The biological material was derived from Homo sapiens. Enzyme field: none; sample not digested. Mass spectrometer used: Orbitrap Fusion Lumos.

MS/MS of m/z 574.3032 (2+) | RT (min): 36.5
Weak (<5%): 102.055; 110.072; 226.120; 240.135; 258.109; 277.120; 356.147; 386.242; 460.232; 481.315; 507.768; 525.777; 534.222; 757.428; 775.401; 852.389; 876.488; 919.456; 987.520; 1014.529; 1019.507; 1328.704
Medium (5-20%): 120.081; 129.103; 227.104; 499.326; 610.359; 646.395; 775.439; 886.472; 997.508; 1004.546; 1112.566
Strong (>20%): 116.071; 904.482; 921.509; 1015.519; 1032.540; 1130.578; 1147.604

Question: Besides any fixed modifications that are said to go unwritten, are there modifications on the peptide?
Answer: No, none to report.

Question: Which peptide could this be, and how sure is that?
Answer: KEKIFEEQP
Conf.: 0.99

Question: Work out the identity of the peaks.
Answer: 102.06 = immonium E; 116.07 = y1; 120.08 = immonium F; 226.12 = y2-H2O; 227.10 = y2-NH3; 240.14 = b2-H2O; 258.11 = int. EQ; 277.12 = int. FE; 356.15 = y3-NH3; 386.24 = b3; 481.32 = b4-H2O; 499.33 = b4; 507.77 = b8-H2O²⁺; 534.22 = int. FEEQ; 646.40 = b5; 757.43 = b6-H2O; 775.44 = b6; 876.49 = a7; 886.47 = b7-H2O; 904.48 = b7; 1004.55 = a8; 1014.53 = b8-H2O; 1015.52 = b8-NH3; 1019.51 = y8; 1032.54 = b8; 1147.60 = p